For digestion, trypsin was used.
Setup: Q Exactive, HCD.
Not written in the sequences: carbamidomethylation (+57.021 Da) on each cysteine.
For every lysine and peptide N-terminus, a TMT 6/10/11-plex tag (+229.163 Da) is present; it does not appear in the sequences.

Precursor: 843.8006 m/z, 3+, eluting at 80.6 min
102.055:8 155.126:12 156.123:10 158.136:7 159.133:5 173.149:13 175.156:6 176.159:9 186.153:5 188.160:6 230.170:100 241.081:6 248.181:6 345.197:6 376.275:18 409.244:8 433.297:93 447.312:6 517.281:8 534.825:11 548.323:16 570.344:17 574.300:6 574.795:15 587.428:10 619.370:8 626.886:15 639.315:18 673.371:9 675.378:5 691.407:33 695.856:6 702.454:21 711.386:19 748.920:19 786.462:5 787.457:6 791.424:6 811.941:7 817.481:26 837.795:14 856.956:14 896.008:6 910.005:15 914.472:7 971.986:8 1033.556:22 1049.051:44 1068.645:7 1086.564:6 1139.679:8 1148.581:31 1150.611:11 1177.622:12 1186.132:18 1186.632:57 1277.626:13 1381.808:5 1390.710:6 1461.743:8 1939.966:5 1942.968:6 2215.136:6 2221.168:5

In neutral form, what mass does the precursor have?
Applying (m/z − 1.00728) × 3 yields 2528.380 Da.

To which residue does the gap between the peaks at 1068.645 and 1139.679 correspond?
Between the peaks lies a gap of 71.034, matching alanine (A), for which the residue mass is 71.037.

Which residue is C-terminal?
The residue is lysine (K).

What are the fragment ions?
376.28	y1
433.30	y2
548.32	y3
711.39	y4
1068.65	y5
534.83	y5^2
1139.68	y6
570.34	y6^2
626.89	y7^2
1381.81	y8
691.41	y8^2
748.92	y9^2
856.96	y11^2
914.47	y12^2
1942.97	y13
971.99	y13^2
587.43	b1
702.45	b2
817.48	b3
409.24	b3^2
1033.56	b5
517.28	b5^2
1148.58	b6
574.80	b6^2
1277.63	b7
639.32	b7^2
1390.71	b8
695.86	b8^2
1461.74	b9
910.01	b10^2
1049.05	b12^2
837.80	p-H2O^3
102.06	Imm-E
230.17	cleaved tag

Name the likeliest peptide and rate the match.
KDDTDDEIAKYDGK (99%)